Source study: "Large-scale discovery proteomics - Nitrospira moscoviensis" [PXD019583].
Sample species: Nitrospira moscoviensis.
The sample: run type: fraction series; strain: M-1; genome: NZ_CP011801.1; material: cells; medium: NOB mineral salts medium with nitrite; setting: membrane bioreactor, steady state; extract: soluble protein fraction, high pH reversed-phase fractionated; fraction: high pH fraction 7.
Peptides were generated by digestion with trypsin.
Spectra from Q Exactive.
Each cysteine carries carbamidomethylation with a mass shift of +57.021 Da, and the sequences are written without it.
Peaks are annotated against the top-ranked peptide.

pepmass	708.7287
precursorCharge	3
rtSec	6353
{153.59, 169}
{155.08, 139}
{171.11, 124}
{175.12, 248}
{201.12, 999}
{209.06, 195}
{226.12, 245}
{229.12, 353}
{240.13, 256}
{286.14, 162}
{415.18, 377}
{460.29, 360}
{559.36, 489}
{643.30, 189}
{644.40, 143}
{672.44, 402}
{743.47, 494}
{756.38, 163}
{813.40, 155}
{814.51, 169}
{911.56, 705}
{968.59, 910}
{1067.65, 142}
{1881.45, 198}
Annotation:
155.08,int GP
171.11,int LG
175.12,y1
201.12,a2
226.12,int GPA
229.12,b2
240.13,int PAA
286.14,b3
415.18,b4
460.29,y4
559.36,y5
643.30,b6
672.44,y6
743.47,y7
756.38,b7
814.51,y8
911.56,y9
968.59,y10
1067.65,y11
Rank 1: DLGELDIIGMVGPAALVSVVR (secure, 99%)
Calculated mass: 2123.1660 Da
Share of listed intensity explained: 89%
Cleavages seen: 14 of 20
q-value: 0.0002
Taxon: Nitrospira moscoviensis